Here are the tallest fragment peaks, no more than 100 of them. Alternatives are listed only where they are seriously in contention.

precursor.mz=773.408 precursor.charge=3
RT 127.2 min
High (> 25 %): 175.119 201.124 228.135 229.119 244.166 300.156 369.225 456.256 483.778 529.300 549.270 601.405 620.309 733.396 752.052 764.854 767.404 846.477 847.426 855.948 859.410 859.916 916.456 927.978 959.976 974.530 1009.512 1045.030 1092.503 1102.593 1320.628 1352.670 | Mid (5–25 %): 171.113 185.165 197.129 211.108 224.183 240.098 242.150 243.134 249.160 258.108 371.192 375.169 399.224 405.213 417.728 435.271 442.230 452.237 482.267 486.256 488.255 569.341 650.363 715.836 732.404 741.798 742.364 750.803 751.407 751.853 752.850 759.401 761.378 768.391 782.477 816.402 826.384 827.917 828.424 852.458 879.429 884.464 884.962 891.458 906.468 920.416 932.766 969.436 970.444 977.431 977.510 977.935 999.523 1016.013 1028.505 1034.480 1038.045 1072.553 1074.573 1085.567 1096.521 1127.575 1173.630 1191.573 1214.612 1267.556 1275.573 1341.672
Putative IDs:
- SRLQRPLDSYQEEDLTVLR | highly likely
Mods: none
Monoisotopic mass: 2317.2026 Da
Cleavages seen: 5 of 18
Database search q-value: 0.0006
Observed mass: 2317.202 Da
Residues whose order the peaks leave open: S1-R2, L3-D8, S9-D14, L15-V17
What each peak is:
y1	175.119
b8²⁺	483.778
y5	601.405
parent-H2O³⁺	767.404
b14²⁺	859.410
b14²⁺ 13C	859.916
b17²⁺	1016.013
y17²⁺	1038.045
b18²⁺	1072.553
y11	1352.670

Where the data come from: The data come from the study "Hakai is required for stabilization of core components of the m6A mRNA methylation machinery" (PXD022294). Taxon: Drosophila melanogaster. Experimental condition: strain: S2R+; material: cells; genotype: control knockdown (lacZ dsRNA). Protein digestion was performed with trypsin. The measurements used Q Exactive Plus as the mass spectrometer and HCD for fragmentation.